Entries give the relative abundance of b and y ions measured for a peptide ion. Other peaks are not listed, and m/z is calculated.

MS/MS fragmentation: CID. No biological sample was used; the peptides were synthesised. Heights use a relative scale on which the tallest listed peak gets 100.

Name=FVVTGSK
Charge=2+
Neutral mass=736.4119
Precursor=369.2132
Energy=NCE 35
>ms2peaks
246.145 (1.0) y5++
247.144 (39.0) b2+
291.166 (5.0) y3+
346.213 (5.0) b3+
392.214 (8.0) y4+
447.260 (2.0) b4+
491.282 (100.0) y5+
504.282 (1.0) b5+
590.351 (4.0) y6+
591.314 (1.0) b6+